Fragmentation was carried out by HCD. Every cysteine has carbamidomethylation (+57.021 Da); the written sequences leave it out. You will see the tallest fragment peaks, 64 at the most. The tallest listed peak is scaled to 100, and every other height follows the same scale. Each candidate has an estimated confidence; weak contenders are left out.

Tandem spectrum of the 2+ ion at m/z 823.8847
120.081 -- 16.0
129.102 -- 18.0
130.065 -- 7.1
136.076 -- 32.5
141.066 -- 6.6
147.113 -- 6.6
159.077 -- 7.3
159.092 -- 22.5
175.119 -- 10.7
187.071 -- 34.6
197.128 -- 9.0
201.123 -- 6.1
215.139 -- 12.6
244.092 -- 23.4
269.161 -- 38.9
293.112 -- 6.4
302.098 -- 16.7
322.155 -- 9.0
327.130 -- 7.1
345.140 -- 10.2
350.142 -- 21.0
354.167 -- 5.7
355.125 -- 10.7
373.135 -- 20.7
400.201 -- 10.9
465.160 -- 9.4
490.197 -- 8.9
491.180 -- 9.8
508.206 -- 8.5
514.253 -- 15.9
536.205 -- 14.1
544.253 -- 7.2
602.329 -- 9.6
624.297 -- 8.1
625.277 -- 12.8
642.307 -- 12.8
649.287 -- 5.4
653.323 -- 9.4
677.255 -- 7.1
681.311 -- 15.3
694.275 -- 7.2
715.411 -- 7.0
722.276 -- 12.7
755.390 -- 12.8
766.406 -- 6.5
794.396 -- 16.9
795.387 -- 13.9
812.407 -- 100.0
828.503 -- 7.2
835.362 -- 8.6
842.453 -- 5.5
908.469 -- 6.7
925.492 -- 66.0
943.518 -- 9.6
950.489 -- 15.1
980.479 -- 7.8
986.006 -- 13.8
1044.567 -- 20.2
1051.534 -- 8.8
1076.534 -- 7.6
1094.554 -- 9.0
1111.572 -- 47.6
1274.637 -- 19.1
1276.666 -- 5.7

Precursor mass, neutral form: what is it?
1645.755 Da = 2 × (m/z − 1.00728).

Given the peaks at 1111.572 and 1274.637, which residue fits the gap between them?
Here the gap is 163.065, a match for tyrosine (Y) with its residue mass of 163.063.

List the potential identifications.
ADGEYWLGLQNMHL
Confidence in the match: firm, 99%

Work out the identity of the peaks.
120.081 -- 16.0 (n/a)
129.102 -- 18.0 (n/a)
130.065 -- 7.1 (n/a)
136.076 -- 32.5 (imm Y)
141.066 -- 6.6 (n/a)
147.113 -- 6.6 (n/a)
159.077 -- 7.3 (a2)
159.092 -- 22.5 (imm W)
175.119 -- 10.7 (n/a)
187.071 -- 34.6 (b2)
197.128 -- 9.0 (n/a)
201.123 -- 6.1 (n/a)
215.139 -- 12.6 (n/a)
244.092 -- 23.4 (b3)
269.161 -- 38.9 (y2)
293.112 -- 6.4 (internal EY)
302.098 -- 16.7 (internal DGE)
322.155 -- 9.0 (n/a)
327.130 -- 7.1 (n/a)
345.140 -- 10.2 (a4)
350.142 -- 21.0 (n/a)
354.167 -- 5.7 (n/a)
355.125 -- 10.7 (b4-H2O)
373.135 -- 20.7 (b4)
400.201 -- 10.9 (y3)
465.160 -- 9.4 (internal DGEY)
490.197 -- 8.9 (n/a)
491.180 -- 9.8 (n/a)
508.206 -- 8.5 (n/a)
514.253 -- 15.9 (n/a)
536.205 -- 14.1 (n/a)
544.253 -- 7.2 (n/a)
602.329 -- 9.6 (n/a)
624.297 -- 8.1 (n/a)
625.277 -- 12.8 (y5-NH3)
642.307 -- 12.8 (y5)
649.287 -- 5.4 (n/a)
653.323 -- 9.4 (n/a)
677.255 -- 7.1 (n/a)
681.311 -- 15.3 (n/a)
694.275 -- 7.2 (n/a)
715.411 -- 7.0 (n/a)
722.276 -- 12.7 (b6)
755.390 -- 12.8 (y6)
766.406 -- 6.5 (n/a)
794.396 -- 16.9 (n/a)
795.387 -- 13.9 (y7-NH3)
812.407 -- 100.0 (y7)
828.503 -- 7.2 (n/a)
835.362 -- 8.6 (b7)
842.453 -- 5.5 (n/a)
908.469 -- 6.7 (y8-NH3)
925.492 -- 66.0 (y8)
943.518 -- 9.6 (n/a)
950.489 -- 15.1 (n/a)
980.479 -- 7.8 (n/a)
986.006 -- 13.8 (n/a)
1044.567 -- 20.2 (n/a)
1051.534 -- 8.8 (n/a)
1076.534 -- 7.6 (n/a)
1094.554 -- 9.0 (y9-NH3)
1111.572 -- 47.6 (y9)
1274.637 -- 19.1 (y10)
1276.666 -- 5.7 (n/a)

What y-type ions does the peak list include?
y2, y3, y5, y6, y7, y8, y9 and y10.

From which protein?
Microfibril-associated glycoprotein 4 (MFAP4, P55083), residues 106 to 119.

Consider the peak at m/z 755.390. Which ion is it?
That peak, m/z 755.390, is y6: the last 6 residues (LQNMHL), charge 1+.

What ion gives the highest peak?
Identity of m/z 812.407: y7 - the last 7 residues (GLQNMHL), charge 1+.